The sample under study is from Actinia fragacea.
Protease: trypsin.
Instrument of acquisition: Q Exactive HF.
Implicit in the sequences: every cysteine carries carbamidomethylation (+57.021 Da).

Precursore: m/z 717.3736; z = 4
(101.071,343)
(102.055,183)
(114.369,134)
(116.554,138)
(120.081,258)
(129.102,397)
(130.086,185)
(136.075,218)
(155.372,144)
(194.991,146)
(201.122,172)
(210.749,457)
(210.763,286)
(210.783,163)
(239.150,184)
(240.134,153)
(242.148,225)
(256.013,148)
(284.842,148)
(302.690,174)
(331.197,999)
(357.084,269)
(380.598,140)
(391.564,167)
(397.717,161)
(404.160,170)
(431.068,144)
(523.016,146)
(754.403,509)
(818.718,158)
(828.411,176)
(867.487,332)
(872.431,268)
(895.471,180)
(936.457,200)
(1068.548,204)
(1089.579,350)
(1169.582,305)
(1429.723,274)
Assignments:
101.071: Imm-Q
102.055: Imm-E
120.081: Imm-F
129.102: y1-H2O
130.086: y1-NH3
239.150: b2-H2O
240.134: b2-NH3
242.148: int. LQ
331.197: y3
754.403: b7
867.487: b8
872.431: y16^2+
936.457: y17^2+
1169.582: y11
1429.723: y13
Top candidate: KQPLESALQQGEQFLTSSGQQLHPSK - probable, 90%
Formula: C124H200N36O42; Precursor mass error: +1.1 ppm; Precursor neutral mass: 2865.465 Da; Order taken from the database: K1-A7, G11-Q13, F14-L15, T16-H23, P24-K26